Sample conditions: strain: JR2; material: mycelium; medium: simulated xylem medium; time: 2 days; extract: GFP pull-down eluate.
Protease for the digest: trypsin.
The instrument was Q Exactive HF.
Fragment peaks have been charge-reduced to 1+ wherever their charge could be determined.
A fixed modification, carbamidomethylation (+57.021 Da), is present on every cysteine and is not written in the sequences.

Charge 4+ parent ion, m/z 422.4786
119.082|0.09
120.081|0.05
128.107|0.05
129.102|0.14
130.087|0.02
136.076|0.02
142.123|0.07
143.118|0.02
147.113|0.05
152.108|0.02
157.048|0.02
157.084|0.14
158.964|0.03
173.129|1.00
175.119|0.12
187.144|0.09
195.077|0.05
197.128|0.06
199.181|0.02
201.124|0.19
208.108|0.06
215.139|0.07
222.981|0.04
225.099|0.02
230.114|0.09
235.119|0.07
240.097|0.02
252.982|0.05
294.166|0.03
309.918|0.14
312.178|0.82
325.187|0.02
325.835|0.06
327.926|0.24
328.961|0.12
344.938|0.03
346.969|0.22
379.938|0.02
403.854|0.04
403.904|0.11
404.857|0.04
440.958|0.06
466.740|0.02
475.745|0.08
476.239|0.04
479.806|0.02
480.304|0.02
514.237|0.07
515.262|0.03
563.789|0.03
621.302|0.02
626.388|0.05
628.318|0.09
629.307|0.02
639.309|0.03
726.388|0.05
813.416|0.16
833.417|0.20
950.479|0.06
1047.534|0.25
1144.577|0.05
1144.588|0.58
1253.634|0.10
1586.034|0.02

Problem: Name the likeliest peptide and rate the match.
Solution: SLLTQPPHSVLSDHR - high, 99%

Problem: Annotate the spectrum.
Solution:
  173.129 a2
  312.178 y2
  1144.588 y10
  1047.534 y9
  201.124 b2
  813.416 y7
  175.119 y1
  187.144 internal LT-CO
  230.114 internal TQ
  628.318 y11-NH3++
  475.745 y8++
  215.139 internal LT
  514.237 y4
  235.119 internal PH
  950.479 y8
  197.128 internal LT-H2O
  726.388 y6
  294.166 y2-H2O
  563.789 y10-H2O++
  515.262 y9-H2O++
  466.740 y8-H2O++
  225.099 internal HS

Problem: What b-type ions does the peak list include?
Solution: b2.

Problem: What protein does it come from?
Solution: Aromatic amino acid beta-eliminating lyase/threonine aldolase domain-containing protein (BJF96_g7525, A0A2J8DY38), residues 91 to 105; number of other genes with the same peptide: 1.